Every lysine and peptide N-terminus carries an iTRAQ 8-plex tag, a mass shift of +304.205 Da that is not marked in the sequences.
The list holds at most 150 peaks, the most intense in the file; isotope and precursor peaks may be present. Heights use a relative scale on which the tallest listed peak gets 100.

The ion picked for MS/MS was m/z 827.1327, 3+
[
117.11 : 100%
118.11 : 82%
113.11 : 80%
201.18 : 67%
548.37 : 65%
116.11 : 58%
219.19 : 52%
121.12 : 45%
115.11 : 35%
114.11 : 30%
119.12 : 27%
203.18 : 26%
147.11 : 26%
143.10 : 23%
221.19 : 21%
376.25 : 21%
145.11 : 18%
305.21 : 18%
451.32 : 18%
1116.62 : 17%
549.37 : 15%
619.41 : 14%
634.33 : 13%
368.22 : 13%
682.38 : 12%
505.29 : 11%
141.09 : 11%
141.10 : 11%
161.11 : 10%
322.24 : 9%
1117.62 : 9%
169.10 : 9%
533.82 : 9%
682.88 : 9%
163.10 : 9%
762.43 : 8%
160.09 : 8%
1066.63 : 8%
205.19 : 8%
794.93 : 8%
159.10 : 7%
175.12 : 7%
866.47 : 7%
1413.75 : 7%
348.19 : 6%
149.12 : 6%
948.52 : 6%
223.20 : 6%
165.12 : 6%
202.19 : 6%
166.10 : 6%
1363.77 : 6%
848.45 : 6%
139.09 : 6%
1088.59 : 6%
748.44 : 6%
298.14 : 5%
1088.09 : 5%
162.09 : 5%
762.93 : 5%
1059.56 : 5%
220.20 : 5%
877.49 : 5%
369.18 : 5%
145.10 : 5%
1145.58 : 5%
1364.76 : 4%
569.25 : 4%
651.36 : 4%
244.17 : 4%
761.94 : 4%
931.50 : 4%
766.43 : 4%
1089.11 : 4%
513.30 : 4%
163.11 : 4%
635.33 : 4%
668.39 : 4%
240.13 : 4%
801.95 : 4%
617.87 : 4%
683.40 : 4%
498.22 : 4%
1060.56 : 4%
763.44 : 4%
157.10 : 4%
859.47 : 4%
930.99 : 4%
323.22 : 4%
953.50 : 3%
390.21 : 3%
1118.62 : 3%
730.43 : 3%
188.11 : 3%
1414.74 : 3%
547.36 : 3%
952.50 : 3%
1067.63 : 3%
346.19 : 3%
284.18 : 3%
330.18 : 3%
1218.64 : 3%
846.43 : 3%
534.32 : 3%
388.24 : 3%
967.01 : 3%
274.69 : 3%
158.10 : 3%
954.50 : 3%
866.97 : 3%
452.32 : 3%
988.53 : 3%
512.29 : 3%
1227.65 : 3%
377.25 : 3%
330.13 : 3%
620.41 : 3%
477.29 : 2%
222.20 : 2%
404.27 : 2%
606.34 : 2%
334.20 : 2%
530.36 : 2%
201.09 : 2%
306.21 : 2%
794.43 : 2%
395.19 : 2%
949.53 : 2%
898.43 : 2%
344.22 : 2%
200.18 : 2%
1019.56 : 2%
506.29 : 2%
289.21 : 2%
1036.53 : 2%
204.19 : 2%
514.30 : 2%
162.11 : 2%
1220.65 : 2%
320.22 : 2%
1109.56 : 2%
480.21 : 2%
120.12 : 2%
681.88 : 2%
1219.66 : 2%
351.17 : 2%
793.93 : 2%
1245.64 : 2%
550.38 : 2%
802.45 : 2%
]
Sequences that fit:
#1 AEEKPAEPAAEEAPK, 99%
Molecular formula: C88[13C]21H179N26[15N]3O35; Matched intensity: 59%; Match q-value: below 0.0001; Source protein: Myristoylated alanine-rich C-kinase substrate (A0A3Q1FGA3); Residues: 231-245; Residues whose order the peaks leave open: P5-A6
Peak assignments: 451.32 is y1+, 548.37 is y2+, 274.69 is y2++, 619.41 is y3+, 748.44 is y4+, 877.49 is y5+, 948.52 is y6+, 1019.56 is y7+, 1116.62 is y8+, 1245.64 is y9+, 1413.75 is y11+, 376.25 is b1+, 505.29 is b2+, 634.33 is b3+, 1066.63 is b4+, 533.82 is b4++, 617.87 is b6++, 1363.77 is b7+, 682.38 is b7++, 766.43 is b9++, 801.95 is b10++, 866.47 is b11++, 930.99 is b12++, 530.36 is y2-H2O+, 730.43 is y4-H2O+, 859.47 is y5-H2O+, 1227.65 is y9-H2O+, 477.29 is a2+, 606.34 is a3+, 240.13 is int. PAA, 298.14 is int. PAE, 330.13 is int. AEE, 369.18 is int. AEPA, 395.19 is int. PAEP, 498.22 is int. PAAEE, 569.25 is int. PAAEEA, 305.21 is cleaved tag, 113.11 is reporter ion, 114.11 is reporter ion, 115.11 is reporter ion, 116.11 is reporter ion, 117.11 is reporter ion, 118.11 is reporter ion, 119.12 is reporter ion, 120.12 is reporter ion, 121.12 is reporter ion, 306.21 is cleaved tag isotope, 377.25 is b1+ isotope, 452.32 is y1+ isotope, 506.29 is b2+ isotope, 534.32 is b4++ isotope, 549.37 is y2+ isotope, 550.38 is y2+ 2nd isotope, 620.41 is y3+ isotope, 635.33 is b3+ isotope, 682.88 is b7++ isotope, 802.45 is b10++ isotope, 866.97 is b11++ isotope, 931.50 is b12++ isotope, 949.53 is y6+ isotope, 1067.63 is b4+ isotope, 1117.62 is y8+ isotope, 1118.62 is y8+ 2nd isotope, 1364.76 is b7+ isotope, 1414.74 is y11+ isotope

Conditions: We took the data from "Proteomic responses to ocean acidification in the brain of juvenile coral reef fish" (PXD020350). The material is from Acanthochromis polyacanthus. The sample: material: whole brain; time: juvenile, 5 weeks old; extract: protein, tryptic peptides, SCX fractionated; mixed channels: control and elevated CO2 (short-term, long-term, inter-generational) for sensitive and tolerant parental phenotypes. enzyme=trypsin. Measured on Q Exactive HF.